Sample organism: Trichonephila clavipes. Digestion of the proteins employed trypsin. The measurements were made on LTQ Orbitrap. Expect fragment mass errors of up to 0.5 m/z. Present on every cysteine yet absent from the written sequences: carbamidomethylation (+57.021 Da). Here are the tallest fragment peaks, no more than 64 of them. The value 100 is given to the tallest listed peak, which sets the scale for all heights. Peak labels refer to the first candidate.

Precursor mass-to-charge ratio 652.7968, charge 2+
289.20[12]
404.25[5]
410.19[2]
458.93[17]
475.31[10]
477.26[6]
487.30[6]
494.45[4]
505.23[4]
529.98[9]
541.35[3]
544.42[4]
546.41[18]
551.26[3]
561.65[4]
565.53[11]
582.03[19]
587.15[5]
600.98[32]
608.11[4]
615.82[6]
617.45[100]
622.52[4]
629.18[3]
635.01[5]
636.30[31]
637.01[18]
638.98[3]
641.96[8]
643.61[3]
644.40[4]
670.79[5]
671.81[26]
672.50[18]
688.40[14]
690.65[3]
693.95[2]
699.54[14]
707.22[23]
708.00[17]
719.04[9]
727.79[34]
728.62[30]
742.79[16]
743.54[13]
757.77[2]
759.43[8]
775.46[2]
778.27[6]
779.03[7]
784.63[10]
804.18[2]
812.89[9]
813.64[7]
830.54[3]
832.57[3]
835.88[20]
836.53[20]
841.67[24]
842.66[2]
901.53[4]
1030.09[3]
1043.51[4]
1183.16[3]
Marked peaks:
617.45  y(7)
289.20  y(3) or a(4)
475.31  b(6) or y(5)
546.41  y(6) or b(7)
688.40  b(9) or y(8)
Sequence: GGDSSAAAAAAADGGR, 99%
Calculated monoisotopic mass: 1303.5753 Da | Error: +2.9 ppm | Bonds covered: 1 of 15 | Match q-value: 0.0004 | Taxon: Trichonephila clavipes | Order not shown by the fragments: G1-A9, A10-R16